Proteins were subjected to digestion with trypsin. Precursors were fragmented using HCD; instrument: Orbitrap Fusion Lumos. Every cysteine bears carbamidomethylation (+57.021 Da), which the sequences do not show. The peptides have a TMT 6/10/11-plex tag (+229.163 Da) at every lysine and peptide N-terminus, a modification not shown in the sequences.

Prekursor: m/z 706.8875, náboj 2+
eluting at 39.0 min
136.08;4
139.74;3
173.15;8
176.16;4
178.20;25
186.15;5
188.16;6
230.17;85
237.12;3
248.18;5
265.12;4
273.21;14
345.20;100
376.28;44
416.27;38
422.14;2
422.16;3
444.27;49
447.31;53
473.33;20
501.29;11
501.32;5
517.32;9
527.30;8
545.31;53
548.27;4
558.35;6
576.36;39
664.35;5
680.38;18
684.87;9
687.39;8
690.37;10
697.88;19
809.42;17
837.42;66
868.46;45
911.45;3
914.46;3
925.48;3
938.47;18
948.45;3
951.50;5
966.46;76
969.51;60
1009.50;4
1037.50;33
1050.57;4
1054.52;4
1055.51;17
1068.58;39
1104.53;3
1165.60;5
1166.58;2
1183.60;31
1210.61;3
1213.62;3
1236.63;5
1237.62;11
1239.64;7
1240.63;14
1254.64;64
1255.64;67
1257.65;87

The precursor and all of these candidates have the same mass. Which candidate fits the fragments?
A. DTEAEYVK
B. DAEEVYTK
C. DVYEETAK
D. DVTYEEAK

Answer: D
The b and y ion matches total 4 for A, 4 for B, 8 for C and 12 for D.

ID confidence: very high
Fragment assignments: Imm-Y at 136.08, whole tag at 230.17, internal TY-CO at 237.12, internal TY at 265.12, b1 at 345.20, y1 at 376.28, a2 at 416.27, internal YEE at 422.16, b2 at 444.27, y2 at 447.31, a3 at 517.32, b3-H2O at 527.30, b3 at 545.31, y3-H2O at 558.35, y3 at 576.36, y4-H2O at 687.39, b4-H2O at 690.37, precursor-H2O++ at 697.88, a5 at 809.42, b5 at 837.42, y5 at 868.46, a6 at 938.47, b6-H2O at 948.45, y6-H2O at 951.50, b6 at 966.46, y6 at 969.51, a7 at 1009.50, b7 at 1037.50, y7-H2O at 1050.57, y7 at 1068.58